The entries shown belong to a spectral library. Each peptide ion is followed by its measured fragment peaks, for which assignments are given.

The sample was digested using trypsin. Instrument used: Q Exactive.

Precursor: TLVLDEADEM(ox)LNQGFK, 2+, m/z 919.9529
159.091	20	?
169.132	57	?
171.112	7	?
175.118	36	?
185.164	26	?
187.143	72	a2
197.127	43	b2-H2O
201.122	11	?
202.081	62	?
213.158	17	?
215.138	100	b2
216.096	25	?
229.117	21	?
246.180	63	?
259.072	12	?
288.201	16	?
299.134	37	?
314.205	42	b3
344.162	49	?
351.200	14	y3
361.205	44	?
370.206	13	?
379.205	31	?
398.203	15	?
458.202	27	?
460.272	20	?
559.345	17	?
565.268	13	?
577.274	15	?
593.302	27	y5
605.270	18	?
629.292	15	?
703.395	32	?
758.341	17	?
761.390	48	?
786.912	19	?
787.406	22	?
818.416	39	?
819.413	54	?
862.400	28	?
890.429	13	?
902.438	8	?
931.509	24	?
932.500	14	?
991.437	13	?
1032.550	69	?
1067.476	13	?
1097.496	21	y9
1102.512	16	?
1103.501	7	?
1104.517	19	y10-CH4SO
1168.518	22	y10
1179.618	22	?
1233.563	22	y11-CH4SO
1293.673	45	?
1297.571	15	y11
1348.611	17	?
1349.588	14	?
1376.693	31	?
1412.574	28	y12
1413.595	17	?
1440.691	30	?
1461.676	15	y13-CH4SO
1526.684	15	?
Certainty: very likely, 90%

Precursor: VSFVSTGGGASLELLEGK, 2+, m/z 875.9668
159.090	6	?
169.096	8	b2-H2O
173.127	22	SL-CO internal
175.118	23	?
183.148	8	?
187.107	25	b2
187.143	12	?
197.127	7	?
199.179	8	?
201.085	7	?
201.122	19	SL internal
204.133	26	y2
207.111	16	SF-CO internal
215.138	18	LE-CO internal
216.097	15	TGG internal
219.148	32	FV-CO internal
226.118	13	?
228.132	7	?
233.163	15	?
235.106	21	SF internal
243.132	7	LE internal
247.142	8	FV internal
249.159	14	?
261.157	17	?
284.159	7	?
285.120	6	?
315.164	16	y3-H2O
316.164	100	b3-H2O
330.136	6	?
333.176	21	y3
334.173	46	b3
339.165	6	?
385.184	6	?
403.194	7	?
405.246	15	?
446.257	16	y4
486.233	13	?
559.340	19	y5
629.272	7	?
671.349	17	?
688.379	14	y6
735.348	22	?
742.347	15	?
799.405	6	?
843.953	21	?
851.384	7	?
888.499	15	y8
928.446	6	?
999.488	6	?
1011.457	15	?
1016.557	7	y10
1073.571	21	y11
1128.541	15	?
1130.598	48	y12
1131.617	27	?
1136.028	6	?
1178.596	13	?
1231.645	30	y13
1241.613	6	?
1282.659	11	?
1283.624	7	?
1318.678	71	y14
1320.693	15	?
1417.743	13	y15
Certainty: near certain, 99%